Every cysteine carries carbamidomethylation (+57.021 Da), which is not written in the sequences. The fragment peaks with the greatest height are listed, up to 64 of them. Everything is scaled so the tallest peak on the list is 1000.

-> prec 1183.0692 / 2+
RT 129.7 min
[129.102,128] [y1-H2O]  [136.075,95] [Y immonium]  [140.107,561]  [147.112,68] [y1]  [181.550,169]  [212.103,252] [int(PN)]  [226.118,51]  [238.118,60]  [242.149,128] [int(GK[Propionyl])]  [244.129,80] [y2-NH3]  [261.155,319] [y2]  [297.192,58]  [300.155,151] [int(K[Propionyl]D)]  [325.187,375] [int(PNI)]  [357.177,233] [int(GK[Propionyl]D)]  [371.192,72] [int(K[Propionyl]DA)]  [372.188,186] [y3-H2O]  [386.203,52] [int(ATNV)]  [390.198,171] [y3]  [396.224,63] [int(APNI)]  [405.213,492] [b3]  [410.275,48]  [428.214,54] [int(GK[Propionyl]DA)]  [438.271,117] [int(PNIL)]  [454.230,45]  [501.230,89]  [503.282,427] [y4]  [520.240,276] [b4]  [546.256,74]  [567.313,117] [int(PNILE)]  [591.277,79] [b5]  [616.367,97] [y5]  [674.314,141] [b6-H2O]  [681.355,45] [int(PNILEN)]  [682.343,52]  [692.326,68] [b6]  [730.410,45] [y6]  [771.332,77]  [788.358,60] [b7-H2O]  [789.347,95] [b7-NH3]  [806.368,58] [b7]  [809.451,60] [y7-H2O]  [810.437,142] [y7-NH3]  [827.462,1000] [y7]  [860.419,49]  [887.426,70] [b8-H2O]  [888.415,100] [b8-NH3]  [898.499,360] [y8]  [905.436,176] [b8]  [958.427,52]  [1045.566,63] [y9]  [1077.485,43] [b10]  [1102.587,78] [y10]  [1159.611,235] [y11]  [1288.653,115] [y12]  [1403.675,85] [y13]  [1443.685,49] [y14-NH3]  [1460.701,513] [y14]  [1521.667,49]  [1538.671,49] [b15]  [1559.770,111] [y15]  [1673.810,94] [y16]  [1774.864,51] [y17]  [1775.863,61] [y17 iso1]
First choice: YGK[Propionyl]DATNVGDEGGFAPNILENK - 90%
Chemical formula: C103H157N27O37; Share of listed intensity explained: 85%; Cleavages seen: 19 of 21; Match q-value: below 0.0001; Protein's organism: Homo sapiens; Observed mass: 2364.124 Da; Residues the ladder does not order: Y1-K3

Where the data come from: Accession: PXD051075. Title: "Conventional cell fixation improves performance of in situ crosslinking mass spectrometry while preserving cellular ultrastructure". Species in the dataset: Escherichia coli and Homo sapiens. The sample: strain: A549; material: cells; treatment: no fixation; dose: 1 mM labeling reagent; time: 30 min labeling; medium: Ham's F-12K with 10% FBS. Digestion of the proteins employed trypsin. Peptides were fragmented with HCD and the spectra were recorded on Orbitrap Eclipse.